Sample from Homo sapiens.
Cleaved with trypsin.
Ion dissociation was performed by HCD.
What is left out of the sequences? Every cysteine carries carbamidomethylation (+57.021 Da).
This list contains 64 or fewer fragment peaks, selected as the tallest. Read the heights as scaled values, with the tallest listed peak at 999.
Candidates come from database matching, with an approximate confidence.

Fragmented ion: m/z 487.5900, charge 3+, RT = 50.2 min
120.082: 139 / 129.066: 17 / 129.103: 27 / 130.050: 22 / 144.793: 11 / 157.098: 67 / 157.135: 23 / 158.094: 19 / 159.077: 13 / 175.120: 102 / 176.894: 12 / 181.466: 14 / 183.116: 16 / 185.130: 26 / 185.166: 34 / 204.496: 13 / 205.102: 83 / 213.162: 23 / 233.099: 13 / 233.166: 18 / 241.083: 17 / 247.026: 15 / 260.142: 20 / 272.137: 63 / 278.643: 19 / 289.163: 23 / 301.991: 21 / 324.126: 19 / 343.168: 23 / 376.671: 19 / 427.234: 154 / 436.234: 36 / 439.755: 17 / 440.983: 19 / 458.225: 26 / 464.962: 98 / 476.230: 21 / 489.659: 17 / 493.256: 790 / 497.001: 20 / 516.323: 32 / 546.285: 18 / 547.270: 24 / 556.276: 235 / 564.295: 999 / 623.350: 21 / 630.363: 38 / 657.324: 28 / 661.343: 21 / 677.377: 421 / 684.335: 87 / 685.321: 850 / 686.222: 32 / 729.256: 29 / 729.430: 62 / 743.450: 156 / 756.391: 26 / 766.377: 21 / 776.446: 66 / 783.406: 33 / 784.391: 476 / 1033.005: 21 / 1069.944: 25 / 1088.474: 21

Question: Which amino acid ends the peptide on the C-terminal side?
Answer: R (arginine).

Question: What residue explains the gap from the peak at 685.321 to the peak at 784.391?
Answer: Observed 99.070, residue mass 99.068, matched to valine (V).

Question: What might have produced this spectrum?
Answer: [Acetyl]-GAVSAEQVIAGFNR, very strong

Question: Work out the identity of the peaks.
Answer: 564.295 y5 | 685.321 b7 | 493.256 y4 | 784.391 b8 | 677.377 y6 | 120.082 imm(F) | 175.120 y1 | 776.446 y7 | 272.137 y2-NH3 | 436.234 y3 | 185.166 internal VI-CO | 657.324 a7 | 185.130 internal IA | 756.391 a8 | 547.270 y5-NH3 | 157.135 internal IA-CO | 289.163 y2 | 213.162 internal VI | 476.230 y4-NH3 | 766.377 b8-H2O | 158.094 y1-NH3 | 129.066 internal AG | 159.077 internal SA

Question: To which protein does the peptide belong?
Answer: Prefoldin subunit 2 (PFDN2, Q9UHV9), residues 19 to 32.